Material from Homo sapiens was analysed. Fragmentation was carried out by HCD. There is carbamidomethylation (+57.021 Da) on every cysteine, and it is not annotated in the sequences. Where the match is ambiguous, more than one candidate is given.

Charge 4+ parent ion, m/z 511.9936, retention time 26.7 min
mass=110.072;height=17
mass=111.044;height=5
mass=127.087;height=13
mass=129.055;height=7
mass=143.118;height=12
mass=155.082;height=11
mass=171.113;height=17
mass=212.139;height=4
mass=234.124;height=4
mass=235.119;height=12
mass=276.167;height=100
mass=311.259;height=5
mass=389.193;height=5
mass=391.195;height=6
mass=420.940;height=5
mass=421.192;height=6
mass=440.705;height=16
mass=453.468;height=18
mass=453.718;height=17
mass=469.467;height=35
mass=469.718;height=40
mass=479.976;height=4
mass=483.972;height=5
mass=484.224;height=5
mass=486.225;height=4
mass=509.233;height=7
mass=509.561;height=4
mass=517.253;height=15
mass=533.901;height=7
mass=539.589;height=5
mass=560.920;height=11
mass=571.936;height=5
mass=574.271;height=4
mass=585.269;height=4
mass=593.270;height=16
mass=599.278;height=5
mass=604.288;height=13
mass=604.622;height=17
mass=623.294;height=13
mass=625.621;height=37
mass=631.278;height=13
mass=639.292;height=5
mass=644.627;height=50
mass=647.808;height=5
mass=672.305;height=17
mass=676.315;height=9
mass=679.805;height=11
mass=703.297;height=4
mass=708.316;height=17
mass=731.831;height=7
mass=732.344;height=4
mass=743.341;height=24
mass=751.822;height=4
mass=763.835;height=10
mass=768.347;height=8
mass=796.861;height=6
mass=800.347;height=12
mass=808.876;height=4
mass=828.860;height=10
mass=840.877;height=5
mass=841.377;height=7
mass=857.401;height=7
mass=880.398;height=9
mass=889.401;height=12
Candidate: LGPPHQGPPM(+15.99)HHASGHDTR [0.99]
Modified residues: oxidation on M10 | Theoretical neutral mass: 2043.9446 Da | Error: +0.4 ppm | Matched intensity: 74% | Bonds covered: 14 of 18 | Protein match: Cleavage stimulation factor subunit 2 tau variant (CSTF2T, Q9H0L4) | Location: 355-373 | Measured neutral mass: 2043.945 Da | Order not fixed by the main ion series: H5-Q6, P9-M10, G15-H16, T18-R19
Identified fragments:
110.07 → imm H
127.09 → internal GP-CO
143.12 → a2
155.08 → internal GP
171.11 → b2
235.12 → internal PH
276.17 → y2
389.19 → b11+++
391.20 → y3
421.19 → y11+++
440.71 → y8++
469.47 → y17++++
469.72 → y17++++ 13C
509.23 → y9++
517.25 → internal PPHQG
560.92 → y15+++
585.27 → y5
593.27 → y16+++
599.28 → y11-CH4SO++
625.62 → y17+++
631.28 → y11++
644.63 → y18+++
647.81 → y12-CH4SO++
672.31 → y6
676.32 → y13-CH4SO++
679.81 → y12++
708.32 → y13++
743.34 → y7
763.84 → y14-NH3++
808.88 → y15-CH4SO++
840.88 → y15++
841.38 → y15++ 13C
857.40 → y16-CH4SO++
880.40 → y8
889.40 → y16++